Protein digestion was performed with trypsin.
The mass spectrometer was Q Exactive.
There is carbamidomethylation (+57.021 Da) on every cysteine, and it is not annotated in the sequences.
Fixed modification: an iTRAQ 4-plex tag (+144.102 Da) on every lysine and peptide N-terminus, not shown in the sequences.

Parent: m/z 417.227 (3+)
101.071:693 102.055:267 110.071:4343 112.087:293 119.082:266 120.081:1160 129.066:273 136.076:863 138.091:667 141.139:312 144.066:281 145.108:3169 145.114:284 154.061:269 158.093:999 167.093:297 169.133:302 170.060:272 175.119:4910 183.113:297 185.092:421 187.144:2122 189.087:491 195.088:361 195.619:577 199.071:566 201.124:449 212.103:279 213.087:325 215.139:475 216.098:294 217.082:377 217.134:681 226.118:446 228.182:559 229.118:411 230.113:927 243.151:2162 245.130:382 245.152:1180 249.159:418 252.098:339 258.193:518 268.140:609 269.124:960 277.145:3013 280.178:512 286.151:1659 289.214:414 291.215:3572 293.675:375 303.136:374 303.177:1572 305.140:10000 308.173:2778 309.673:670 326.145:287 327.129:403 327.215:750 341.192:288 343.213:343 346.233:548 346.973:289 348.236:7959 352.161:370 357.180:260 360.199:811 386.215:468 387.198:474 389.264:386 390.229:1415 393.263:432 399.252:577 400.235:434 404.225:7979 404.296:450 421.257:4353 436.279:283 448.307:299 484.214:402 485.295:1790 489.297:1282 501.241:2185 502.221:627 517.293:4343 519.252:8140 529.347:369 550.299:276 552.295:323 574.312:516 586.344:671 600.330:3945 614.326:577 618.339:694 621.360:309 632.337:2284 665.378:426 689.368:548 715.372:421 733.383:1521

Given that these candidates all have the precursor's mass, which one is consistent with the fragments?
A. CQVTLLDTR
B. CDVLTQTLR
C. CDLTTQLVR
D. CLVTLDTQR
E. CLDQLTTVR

Pick D, CLVTLDTQR.

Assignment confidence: 99%
Assigned peaks:
Q immonium	101.071
R-NH3 immonium	112.087
intact tag	145.108
y1-NH3	158.093
y1	175.119
int. VT-H2O	183.113
int. TL-CO	187.144
int. DT-CO	189.087
int. DT-H2O	199.071
int. VT	201.124
int. TQ-H2O	212.103
int. TL	215.139
int. DT	217.082
int. LD	229.118
int. TQ	230.113
a1	277.145
y2-NH3	286.151
y2	303.177
b1	305.140
y3-H2O	386.215
y3-NH3	387.198
a2	390.229
y3	404.225
a3	489.297
y4-H2O	501.241
y4-NH3	502.221
b3	517.293
y4	519.252
b4-H2O	600.330
y5-H2O	614.326
b4	618.339
y5	632.337
y6-H2O	715.372
y6	733.383